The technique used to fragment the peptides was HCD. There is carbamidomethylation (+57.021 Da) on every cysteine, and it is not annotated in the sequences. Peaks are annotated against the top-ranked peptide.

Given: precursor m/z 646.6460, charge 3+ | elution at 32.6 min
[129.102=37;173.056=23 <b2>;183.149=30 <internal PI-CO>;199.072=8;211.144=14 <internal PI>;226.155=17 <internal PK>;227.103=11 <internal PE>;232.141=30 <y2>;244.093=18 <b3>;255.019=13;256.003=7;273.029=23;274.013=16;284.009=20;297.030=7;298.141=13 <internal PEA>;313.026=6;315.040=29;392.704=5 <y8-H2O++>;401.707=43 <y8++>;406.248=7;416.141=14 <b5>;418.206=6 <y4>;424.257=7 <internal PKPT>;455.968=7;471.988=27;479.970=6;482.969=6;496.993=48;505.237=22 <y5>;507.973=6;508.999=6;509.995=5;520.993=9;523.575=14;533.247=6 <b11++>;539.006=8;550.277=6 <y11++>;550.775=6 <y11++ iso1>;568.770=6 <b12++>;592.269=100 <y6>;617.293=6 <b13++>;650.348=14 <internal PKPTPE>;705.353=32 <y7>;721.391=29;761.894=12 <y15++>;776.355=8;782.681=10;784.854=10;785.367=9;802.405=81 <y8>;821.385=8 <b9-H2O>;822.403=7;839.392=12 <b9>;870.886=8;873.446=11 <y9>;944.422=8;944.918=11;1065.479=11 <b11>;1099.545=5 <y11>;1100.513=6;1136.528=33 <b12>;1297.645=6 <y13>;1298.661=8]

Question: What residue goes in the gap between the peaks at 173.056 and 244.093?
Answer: The residue mass of alanine (A) is 71.037, which matches the gap of 71.037.

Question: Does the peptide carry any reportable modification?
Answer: No, none.

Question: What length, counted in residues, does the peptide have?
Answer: 20 residues.

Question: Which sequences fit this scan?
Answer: DGAGDPKPTPEAPISSADGR (0.99)

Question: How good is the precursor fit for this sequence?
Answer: Theory gives m/z 646.6448; the error is then +1.8 ppm.

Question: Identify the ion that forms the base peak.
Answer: m/z 592.269 corresponds to y6, i.e. the last 6 residues (SSADGR), charge 1+.

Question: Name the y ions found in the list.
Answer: y2, y4, y5, y6, y7, y8, y9, y11, y13 and y15.